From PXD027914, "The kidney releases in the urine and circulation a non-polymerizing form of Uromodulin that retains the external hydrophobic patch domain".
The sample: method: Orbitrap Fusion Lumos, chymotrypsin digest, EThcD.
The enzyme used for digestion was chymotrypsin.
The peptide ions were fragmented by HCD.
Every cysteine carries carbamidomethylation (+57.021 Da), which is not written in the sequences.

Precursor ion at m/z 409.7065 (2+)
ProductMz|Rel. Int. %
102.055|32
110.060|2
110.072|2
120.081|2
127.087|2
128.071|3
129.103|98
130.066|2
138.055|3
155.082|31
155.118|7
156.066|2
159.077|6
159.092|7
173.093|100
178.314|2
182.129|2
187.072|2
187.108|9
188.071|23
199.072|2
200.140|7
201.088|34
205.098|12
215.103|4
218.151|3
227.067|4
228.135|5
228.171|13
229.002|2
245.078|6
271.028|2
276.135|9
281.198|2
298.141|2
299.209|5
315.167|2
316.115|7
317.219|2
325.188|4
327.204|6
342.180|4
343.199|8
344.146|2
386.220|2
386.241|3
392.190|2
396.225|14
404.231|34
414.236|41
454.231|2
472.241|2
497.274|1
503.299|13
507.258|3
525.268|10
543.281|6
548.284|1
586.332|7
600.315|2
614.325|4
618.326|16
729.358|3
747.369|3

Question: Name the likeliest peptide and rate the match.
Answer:
1. AEDVKAW (0.99)

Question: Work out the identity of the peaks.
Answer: immonium E (102.055) | immonium W (159.092) | a_2+ (173.093) | b_2+ (201.088) | y_1+ (205.098) | y_2+ (276.135) | int. VKA (299.209) | b_3+ (316.115) | int. DVK (343.199) | int. EDV (344.146) | y_3-H2O+ (386.220) | y_3+ (404.231) | int. DVKA (414.236) | int. EDVK (472.241) | y_4+ (503.299) | b_5-H2O+ (525.268) | b_5+ (543.281) | y_5-H2O+ (600.315) | y_5+ (618.326) | y_6-H2O+ (729.358) | y_6+ (747.369)

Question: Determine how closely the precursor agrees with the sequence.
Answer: Against the calculated m/z of 409.7058, the error is +1.7 ppm.

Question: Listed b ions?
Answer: b2, b3 and b5.

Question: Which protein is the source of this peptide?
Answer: Sulfhydryl oxidase 1 (QSOX1, O00391), residues 84 to 90.